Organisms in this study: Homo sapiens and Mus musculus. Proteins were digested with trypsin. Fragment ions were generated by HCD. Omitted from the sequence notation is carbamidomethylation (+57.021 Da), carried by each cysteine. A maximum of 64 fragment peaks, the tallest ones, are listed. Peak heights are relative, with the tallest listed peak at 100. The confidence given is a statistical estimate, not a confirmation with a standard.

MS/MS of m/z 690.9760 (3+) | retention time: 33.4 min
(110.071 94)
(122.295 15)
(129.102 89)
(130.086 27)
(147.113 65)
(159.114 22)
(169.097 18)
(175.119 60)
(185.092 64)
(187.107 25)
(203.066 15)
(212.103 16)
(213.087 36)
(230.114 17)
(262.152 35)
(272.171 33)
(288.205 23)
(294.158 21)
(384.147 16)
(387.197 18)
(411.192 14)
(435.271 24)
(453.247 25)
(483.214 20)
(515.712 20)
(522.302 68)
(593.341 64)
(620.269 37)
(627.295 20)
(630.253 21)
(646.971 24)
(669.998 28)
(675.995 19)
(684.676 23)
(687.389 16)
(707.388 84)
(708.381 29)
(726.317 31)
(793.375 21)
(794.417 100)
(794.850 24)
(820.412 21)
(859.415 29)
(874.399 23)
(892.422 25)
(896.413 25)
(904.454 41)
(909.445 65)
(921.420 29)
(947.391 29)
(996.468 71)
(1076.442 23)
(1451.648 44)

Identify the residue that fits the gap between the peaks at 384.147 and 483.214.
The interval measures 99.067 and matches valine (V), residue mass 99.068.

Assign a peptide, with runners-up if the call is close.
DPNGVHPDDQSDSNASFLR (0.99)

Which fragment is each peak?
794.417: y7+, 110.071: imm(H), 707.388: y6+, 996.468: y9+, 522.302: y4+, 909.445: y8+, 593.341: y5+, 185.092: a2+, 175.119: y1+, 1451.648: y13+, 620.269: b6+, 213.087: b2+, 726.317: y13++, 921.420: y17-NH3++, 947.391: b9+, 892.422: y8-NH3+, 794.850: y14++, 435.271: y3+, 288.205: y2+, 294.158: int. GVH, 630.253: b12-H2O++, 483.214: b5+, 212.103: int. PN, 384.147: b4+, 203.066: int. SD

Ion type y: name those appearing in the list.
y1, y2, y3, y4, y5, y6, y7, y8, y9, y13 and y14.